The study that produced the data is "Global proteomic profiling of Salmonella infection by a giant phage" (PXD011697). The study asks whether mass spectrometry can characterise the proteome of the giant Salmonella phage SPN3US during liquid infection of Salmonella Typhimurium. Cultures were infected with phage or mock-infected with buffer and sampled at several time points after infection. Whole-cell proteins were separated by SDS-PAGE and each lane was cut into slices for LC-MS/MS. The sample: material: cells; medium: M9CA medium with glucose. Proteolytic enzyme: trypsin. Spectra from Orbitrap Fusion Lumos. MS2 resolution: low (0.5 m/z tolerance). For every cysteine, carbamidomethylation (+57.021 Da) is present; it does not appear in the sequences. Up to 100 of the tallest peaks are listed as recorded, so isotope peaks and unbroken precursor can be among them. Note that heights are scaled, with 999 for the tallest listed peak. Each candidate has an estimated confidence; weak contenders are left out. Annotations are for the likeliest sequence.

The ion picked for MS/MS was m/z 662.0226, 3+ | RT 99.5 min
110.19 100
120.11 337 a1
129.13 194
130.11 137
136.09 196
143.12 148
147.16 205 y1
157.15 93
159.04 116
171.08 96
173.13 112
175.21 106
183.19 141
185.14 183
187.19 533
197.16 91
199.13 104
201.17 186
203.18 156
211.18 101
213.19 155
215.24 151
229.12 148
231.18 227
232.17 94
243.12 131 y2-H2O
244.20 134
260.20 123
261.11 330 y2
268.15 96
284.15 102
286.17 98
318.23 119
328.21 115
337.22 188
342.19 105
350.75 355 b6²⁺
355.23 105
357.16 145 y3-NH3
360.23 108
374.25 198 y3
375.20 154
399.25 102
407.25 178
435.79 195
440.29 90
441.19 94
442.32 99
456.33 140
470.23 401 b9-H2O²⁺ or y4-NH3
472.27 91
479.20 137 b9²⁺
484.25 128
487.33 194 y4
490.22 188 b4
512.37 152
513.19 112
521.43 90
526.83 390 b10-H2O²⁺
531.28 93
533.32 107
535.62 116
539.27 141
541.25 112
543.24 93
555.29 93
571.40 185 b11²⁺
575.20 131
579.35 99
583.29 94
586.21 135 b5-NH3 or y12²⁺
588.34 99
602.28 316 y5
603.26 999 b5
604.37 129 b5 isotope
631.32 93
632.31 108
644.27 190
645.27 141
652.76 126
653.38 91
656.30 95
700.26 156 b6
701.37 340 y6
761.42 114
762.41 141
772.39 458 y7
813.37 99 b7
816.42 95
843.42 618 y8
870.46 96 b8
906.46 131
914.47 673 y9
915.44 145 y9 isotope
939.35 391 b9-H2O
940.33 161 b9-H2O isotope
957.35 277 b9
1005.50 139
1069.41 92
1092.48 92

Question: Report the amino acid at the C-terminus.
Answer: Lysine, K.

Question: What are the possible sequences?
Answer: M[+15.9949]NNNLPIGSIAAAVDLLNK - confident

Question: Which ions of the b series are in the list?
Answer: b4, b5, b6, b7, b8, b9 and b11.